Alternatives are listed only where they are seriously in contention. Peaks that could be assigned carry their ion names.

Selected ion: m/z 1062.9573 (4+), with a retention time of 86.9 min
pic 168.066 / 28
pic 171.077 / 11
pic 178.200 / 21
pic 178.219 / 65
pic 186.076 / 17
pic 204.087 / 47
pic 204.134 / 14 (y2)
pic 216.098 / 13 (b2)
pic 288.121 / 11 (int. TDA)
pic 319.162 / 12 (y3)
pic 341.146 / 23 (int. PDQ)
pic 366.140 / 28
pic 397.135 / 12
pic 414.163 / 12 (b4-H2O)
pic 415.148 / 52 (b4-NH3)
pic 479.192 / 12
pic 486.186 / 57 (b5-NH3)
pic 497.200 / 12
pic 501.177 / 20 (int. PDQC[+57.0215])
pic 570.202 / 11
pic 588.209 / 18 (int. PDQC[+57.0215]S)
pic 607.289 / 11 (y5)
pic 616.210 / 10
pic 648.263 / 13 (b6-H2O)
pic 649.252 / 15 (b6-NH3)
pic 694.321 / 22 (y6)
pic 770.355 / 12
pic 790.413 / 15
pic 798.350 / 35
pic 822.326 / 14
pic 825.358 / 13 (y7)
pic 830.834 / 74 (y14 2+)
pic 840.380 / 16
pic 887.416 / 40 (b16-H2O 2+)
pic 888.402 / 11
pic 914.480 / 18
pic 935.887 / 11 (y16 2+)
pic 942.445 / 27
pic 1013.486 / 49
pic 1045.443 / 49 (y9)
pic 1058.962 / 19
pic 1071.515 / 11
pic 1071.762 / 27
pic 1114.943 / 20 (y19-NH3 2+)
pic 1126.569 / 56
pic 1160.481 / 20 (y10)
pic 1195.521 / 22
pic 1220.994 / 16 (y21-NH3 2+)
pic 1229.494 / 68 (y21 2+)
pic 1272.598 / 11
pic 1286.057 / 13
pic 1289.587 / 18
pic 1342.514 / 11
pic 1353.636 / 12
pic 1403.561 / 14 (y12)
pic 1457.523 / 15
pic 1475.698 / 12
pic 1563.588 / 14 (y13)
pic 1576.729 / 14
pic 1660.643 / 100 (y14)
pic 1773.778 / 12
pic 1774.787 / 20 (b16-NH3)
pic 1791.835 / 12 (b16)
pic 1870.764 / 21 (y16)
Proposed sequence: QSTDAYPDLRSC[+57.0215]VNAIPDQC[+57.0215]SPLPC[+57.0215]NEDGYMSC[+57.0215]KDGK (90%)
Elemental formula: C173H270N50O65S5 | Precursor mass error: +0.9 ppm | Precursor neutral mass: 4247.800 Da | Order not shown by the fragments: Q1-S2, T3-I16, P17-S21, P22-L23, N26-E27, G29-Y30, C33-K34, G36-K37

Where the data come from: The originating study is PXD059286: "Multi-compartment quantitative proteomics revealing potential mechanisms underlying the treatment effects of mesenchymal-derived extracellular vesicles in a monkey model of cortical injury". The sample derives from Macaca mulatta. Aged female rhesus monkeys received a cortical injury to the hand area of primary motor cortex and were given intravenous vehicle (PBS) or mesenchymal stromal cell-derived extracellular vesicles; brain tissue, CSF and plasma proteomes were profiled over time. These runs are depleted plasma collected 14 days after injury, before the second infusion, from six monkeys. The sample: material: depleted plasma; health: cortical injury of primary motor cortex; time: 14 days after injury (before second infusion). Protease: trypsin. MS instrument: Orbitrap Fusion Lumos | fragmentation: HCD.